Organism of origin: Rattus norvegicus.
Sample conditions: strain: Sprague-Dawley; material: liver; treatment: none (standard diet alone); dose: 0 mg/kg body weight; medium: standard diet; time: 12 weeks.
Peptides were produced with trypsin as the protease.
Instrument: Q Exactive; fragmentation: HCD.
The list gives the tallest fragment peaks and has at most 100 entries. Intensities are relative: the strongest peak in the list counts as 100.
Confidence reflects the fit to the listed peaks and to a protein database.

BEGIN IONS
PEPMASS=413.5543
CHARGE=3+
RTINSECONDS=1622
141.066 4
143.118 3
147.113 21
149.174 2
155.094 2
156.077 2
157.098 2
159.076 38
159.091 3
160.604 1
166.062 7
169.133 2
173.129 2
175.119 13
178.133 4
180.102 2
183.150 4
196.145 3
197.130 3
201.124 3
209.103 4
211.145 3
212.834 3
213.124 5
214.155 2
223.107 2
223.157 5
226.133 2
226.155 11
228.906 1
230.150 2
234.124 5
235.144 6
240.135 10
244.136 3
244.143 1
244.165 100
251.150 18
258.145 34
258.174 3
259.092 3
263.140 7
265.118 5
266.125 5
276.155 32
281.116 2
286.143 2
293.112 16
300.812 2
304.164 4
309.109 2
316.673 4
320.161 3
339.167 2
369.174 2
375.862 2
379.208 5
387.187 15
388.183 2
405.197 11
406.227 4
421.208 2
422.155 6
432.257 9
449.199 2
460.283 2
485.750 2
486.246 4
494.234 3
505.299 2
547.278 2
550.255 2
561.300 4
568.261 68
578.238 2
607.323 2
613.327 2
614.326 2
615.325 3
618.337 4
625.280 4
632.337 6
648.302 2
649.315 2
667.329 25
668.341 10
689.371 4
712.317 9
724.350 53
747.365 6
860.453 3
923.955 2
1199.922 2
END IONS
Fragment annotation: {"y1": 175.119, "a2": 223.157, "b2": 251.150, "y2": 304.164, "y5++": 316.673, "y9+++": 375.862, "b3": 379.208, "y3": 432.257, "y8-H2O++": 485.750, "y8-NH3++": 486.246, "y4": 561.300, "b5": 607.323, "y5-H2O": 614.326, "y5": 632.337, "y6": 747.365, "y7": 860.453}
Candidate peptides:
  LHQLDAEKER | highly likely, 90%
PTMs: none | Mass error: -0.3 ppm | Matched intensity: 12% | Protein match: Tripeptidyl-peptidase 2 (Tpp2, Q64560) | Position in protein: 1060-1069 | Neutral mass: 1237.641 Da | Order not shown by the fragments: none
Probable second peptide in the scan: TGVYEEK, charge 2, m/z 413.20; its peaks: y1 147.113, b2 159.076, b3 258.145, y2 276.155, y3 405.197, b4 421.208, b5 550.255, y4 568.261, y5 667.329, y6 724.350